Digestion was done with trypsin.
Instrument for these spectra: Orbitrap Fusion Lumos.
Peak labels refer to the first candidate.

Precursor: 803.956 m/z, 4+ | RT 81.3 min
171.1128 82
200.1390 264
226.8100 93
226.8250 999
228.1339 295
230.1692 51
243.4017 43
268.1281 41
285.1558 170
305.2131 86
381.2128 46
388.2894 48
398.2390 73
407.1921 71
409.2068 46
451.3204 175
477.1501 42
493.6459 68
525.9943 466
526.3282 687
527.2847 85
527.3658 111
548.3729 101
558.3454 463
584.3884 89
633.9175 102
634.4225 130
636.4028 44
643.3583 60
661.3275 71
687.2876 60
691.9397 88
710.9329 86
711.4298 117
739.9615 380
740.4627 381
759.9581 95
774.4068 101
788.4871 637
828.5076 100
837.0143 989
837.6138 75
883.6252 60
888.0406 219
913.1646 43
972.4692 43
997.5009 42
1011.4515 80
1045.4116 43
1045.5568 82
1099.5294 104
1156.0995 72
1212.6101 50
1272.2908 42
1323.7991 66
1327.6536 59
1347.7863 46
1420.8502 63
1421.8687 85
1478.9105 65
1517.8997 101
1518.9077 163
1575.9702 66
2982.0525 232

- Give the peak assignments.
  y1 +K[TMTpro] 451.3204, y2 +K[TMTpro] 883.6252, y4 2+ +GL 527.3658, y5 2+ +N 584.3884, y6 2+ +V 633.9175, y8 +PD 1478.9105, y8 2+ 739.9615, y8 3+ 493.6459, y9 +P 1575.9702, y9 2+ 788.4871, y9 3+ 525.9943, y10 2+ +P 837.0143, y10 3+ 558.3454, b2 +NL 228.1339, b3 +G 285.1558, b4 +I 398.2390, b5 +E 527.2847, b10 1099.5294, b11 +L 1212.6101, y10-NH3 2+ 828.5076, b3-NH3 268.1281, b4-NH3 381.2128, a2 200.1390, internal-LG 171.1128, internal-PPPD 407.1921, internal-PPDV 409.2068, tag ion 305.2131, y9 3+ isotope 526.3282, y6 2+ isotope 634.4225, y8 2+ isotope 740.4627

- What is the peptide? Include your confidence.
  NLGIELTDDQLNITPPPDVNGLK[TMTpro]K[TMTpro]
Confidence: 99%
Alternative assignments: nothing close